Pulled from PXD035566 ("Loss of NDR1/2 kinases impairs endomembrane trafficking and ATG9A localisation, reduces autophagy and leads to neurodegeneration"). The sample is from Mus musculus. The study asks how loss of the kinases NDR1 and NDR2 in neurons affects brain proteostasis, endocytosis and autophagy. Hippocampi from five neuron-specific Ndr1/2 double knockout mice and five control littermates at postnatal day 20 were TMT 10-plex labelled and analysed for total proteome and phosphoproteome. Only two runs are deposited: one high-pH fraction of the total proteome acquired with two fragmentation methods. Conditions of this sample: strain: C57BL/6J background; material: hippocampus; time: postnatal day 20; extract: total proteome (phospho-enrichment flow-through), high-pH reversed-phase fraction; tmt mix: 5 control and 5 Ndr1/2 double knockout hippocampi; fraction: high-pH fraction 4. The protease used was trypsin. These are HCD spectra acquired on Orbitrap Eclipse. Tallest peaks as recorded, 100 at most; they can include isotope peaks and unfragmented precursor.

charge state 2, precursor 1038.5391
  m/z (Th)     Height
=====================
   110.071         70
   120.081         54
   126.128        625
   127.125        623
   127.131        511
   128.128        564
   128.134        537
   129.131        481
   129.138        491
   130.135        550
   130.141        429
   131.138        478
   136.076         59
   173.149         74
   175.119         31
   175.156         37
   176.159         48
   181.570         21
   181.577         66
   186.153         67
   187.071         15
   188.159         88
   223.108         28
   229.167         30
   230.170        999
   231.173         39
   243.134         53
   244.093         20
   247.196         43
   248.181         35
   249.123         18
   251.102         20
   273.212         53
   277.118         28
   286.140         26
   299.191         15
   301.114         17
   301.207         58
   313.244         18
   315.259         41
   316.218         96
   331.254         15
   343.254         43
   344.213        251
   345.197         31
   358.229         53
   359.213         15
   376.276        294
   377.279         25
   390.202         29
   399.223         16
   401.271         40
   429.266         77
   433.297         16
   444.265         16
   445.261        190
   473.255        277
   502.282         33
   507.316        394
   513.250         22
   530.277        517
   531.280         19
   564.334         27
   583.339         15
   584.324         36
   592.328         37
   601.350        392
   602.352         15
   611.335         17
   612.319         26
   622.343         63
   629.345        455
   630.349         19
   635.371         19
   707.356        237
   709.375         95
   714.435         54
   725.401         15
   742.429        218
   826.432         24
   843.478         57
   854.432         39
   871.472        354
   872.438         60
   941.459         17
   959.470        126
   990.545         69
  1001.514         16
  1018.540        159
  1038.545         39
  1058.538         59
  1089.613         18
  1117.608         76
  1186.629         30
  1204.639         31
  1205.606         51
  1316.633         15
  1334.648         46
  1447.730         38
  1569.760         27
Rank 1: [TMT6plex]-NEGVIEFVSYSDMK[TMT6plex], 99%
Modified residues: a TMT 6/10/11-plex tag on the N-terminus and a TMT 6/10/11-plex tag on K14
Molecular formula: C87[13C]8H148N18[15N]2O29S
Calculated mass: 2075.0651 Da
Error: -0.7 ppm
Matched intensity: 88%
Cleavages seen: 13 of 13
Species: Mus musculus
Observed mass: 2075.064 Da
Stretches of unproven order: none
What each peak is: 230.170 is intact tag, 126.128 is reporter ion, 127.125 is reporter ion, 128.128 is reporter ion, 130.135 is reporter ion, 128.134 is reporter ion, 530.277 is b3, 127.131 is reporter ion, 129.138 is reporter ion, 129.131 is reporter ion, 131.138 is reporter ion, 629.345 is b4, 130.141 is reporter ion, 507.316 is y2, 601.350 is a4, 871.472 is b6, 376.276 is y1, 473.255 is b2, 344.213 is b1, 742.429 is b5, 445.261 is a2, 1018.540 is b7, 959.470 is y6, 316.218 is a1, 709.375 is y4, 1117.608 is b8, 990.545 is a7, 622.343 is y3, 872.438 is y5, 136.076 is Y immonium, 1058.538 is y7, 843.478 is a6, 120.081 is F immonium, 714.435 is a5, 243.134 is int(IE), 1205.606 is y8, 1334.648 is y9, 231.173 is intact tag iso1, 1038.545 is parent^2, 1447.730 is y10, 502.282 is a3, 1204.639 is b9, 1186.629 is b9-H2O, 390.202 is int(IEF), 277.118 is int(EF), 223.108 is int(SY-CO), 1569.760 is b12, 286.140 is int(EGV), 612.319 is b4-NH3, 377.279 is y1 iso1, 513.250 is b3-NH3, 251.102 is int(SY), 531.280 is b3 iso1, 630.349 is b4 iso1, 249.123 is int(EF-CO), 1089.613 is a8, 941.459 is y6-H2O, 611.335 is b4-H2O, 1001.514 is b7-NH3, 399.223 is int(EGVI), 602.352 is a4 iso1, 725.401 is b5-NH3, 1316.633 is y9-H2O, 187.071 is int(EG)